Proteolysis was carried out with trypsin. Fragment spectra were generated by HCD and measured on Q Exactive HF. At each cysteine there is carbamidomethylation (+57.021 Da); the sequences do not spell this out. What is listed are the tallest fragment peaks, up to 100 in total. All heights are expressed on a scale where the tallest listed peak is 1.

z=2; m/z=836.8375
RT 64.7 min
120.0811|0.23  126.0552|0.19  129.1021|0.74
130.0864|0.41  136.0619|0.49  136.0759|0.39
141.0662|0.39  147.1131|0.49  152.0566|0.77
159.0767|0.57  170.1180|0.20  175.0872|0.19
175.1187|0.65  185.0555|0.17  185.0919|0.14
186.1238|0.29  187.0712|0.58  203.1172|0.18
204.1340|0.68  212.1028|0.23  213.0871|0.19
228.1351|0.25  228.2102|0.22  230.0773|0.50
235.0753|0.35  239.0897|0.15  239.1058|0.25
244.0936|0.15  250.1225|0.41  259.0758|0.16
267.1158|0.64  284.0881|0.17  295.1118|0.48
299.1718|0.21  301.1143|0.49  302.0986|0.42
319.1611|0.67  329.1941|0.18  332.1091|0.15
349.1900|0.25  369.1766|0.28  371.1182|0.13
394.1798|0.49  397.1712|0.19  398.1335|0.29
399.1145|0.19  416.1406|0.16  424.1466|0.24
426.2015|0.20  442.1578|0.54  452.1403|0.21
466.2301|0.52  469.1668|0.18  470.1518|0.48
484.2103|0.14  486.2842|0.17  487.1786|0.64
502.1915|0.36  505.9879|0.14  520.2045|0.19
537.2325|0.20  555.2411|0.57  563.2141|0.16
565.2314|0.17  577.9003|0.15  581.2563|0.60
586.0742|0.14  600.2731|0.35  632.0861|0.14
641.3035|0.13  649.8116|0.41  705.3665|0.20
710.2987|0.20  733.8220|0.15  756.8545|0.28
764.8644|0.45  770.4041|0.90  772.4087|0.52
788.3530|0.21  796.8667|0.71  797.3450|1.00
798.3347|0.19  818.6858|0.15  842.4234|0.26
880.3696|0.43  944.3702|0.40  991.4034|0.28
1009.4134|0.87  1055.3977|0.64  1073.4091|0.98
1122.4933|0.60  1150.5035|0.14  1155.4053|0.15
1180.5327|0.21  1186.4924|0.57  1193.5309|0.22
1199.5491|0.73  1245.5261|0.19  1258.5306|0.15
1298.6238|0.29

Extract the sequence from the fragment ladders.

The precursor is at m/z 836.8375, its charge is 2+, and its neutral mass is 1671.660 Da.

Starting from water plus a proton (19.018), the y series reads from the C-terminus:
y1 147.1131: +128.0953 = K
y2 204.1340: +57.0209 = G
y3 319.1611: +115.0271 = D
y4 466.2301: +147.0690 = F
y5 581.2563: +115.0262 = D
y6 710.2987: +129.0424 = E
y8 944.3702: +234.0715 = tentatively M(+15.99) + S, order unknown
y9 1073.4091: +129.0389 = E
y10 1186.4924: +113.0833 = L/I
Mass difference, last y ion to MH+: 486.18 = an unread stretch

Take a proton (1.007) as the start and read the b series from the N-terminus:
b ion 187.0712: +186.0639 = tentatively W, or A + D, or E + G, order unknown
b ion 302.0986: +115.0274 = D
b ion 416.1406: +114.0420 = N
b ion 487.1786: +71.0380 = A

Reading, N- to C-terminus: [gap 186.0639]DNALE[gap 234.0715]EDFDGK (unresolved stretches are given as masses). I and L are not distinguished.

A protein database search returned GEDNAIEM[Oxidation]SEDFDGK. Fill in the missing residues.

186.0639: GE, 186.064 by calculation
234.0715: M[Oxidation]S, 234.067 by calculation
Peptide mass: 1671.657 Da (calculated).

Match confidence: confident
Fragment annotation:
* 120.0811 = immonium F
* 129.1021 = y1-H2O+
* 130.0864 = y1-NH3+
* 147.1131 = y1+
* 159.0767 = a2+
* 186.1238 = y2-H2O+
* 187.0712 = b2+
* 204.1340 = y2+
* 284.0881 = b3-H2O+
* 299.1718 = int(NAI)
* 301.1143 = int(DNA)
* 302.0986 = b3+
* 319.1611 = y3+
* 332.1091 = int(SED)
* 398.1335 = b4-H2O+
* 399.1145 = b4-NH3+
* 416.1406 = b4+
* 466.2301 = y4+
* 469.1668 = b5-H2O+
* 470.1518 = b5-NH3+
* 487.1786 = b5+
* 581.2563 = y5+
* 710.2987 = y6+
* 880.3696 = y8-CH4SO+
* 944.3702 = y8+
* 1009.4134 = y9-CH4SO+
* 1055.3977 = y9-H2O+
* 1073.4091 = y9+
* 1122.4933 = y10-CH4SO+
* 1186.4924 = y10+
* 1193.5309 = y11-CH4SO+